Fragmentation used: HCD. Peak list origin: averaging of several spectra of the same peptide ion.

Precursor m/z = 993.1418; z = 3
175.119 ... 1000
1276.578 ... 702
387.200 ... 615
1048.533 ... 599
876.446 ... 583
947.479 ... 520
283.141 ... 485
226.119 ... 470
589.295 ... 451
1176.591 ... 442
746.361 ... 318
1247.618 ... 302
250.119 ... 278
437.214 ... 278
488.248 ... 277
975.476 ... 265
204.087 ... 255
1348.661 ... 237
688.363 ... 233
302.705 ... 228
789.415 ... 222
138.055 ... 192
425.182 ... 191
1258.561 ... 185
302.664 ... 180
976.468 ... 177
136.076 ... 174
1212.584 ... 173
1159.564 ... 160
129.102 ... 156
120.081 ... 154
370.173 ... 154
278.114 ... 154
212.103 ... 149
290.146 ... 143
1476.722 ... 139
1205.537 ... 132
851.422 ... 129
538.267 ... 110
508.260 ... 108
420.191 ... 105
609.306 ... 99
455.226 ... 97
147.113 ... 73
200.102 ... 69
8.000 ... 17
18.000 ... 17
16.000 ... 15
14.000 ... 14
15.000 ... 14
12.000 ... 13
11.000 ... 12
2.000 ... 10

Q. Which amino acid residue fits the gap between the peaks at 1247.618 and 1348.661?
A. Observed 101.043, residue mass 101.048, matched to threonine (T).

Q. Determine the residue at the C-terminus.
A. Arginine (R)

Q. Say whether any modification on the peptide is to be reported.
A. Yes, it has oxidation on M8.

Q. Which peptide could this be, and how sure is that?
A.
#1 NYFLAHPM(ox)QSAPQGATAQTASTVTTPDR	almost certain

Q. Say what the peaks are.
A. 175.12 (y1), 1276.58 (b11), 387.20 (y3), 1048.53 (y10), 876.45 (y8), 947.48 (y9), 283.14 (internal-PQG), 226.12 (internal-PQ), 589.30 (y5), 1176.59 (y11), 746.36 (b6), 1247.62 (y12), 250.12 (a2), 488.25 (y4), 1348.66 (y13), 688.36 (y6), 789.42 (y7), 425.18 (b3), 1258.56 (b11-H2O), 136.08 (imm. Y), 1212.58 (b11-CH4SO), 1159.56 (y11-NH3), 120.08 (imm. F), 370.17 (y3-NH3), 278.11 (b2), 290.15 (y2), 1476.72 (y15), 1205.54 (b10), 851.42 (y17++), 538.27 (b4), 609.31 (b5), 455.23 (internal-PQGAT), 200.10 (internal-AQ)

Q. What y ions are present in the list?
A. y1, y2, y3, y4, y5, y6, y7, y8, y9, y10, y11, y12, y13, y15 and y17.

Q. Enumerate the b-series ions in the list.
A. b2, b3, b4, b5, b6, b10 and b11.

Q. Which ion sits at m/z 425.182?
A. m/z 425.182 is due to b3, that is, the first 3 residues (NYF), charge 1+.

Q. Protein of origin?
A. N-acetylmuramoyl-L-alanine amidase AmiB (amiB, P26365), residues 414 to 441.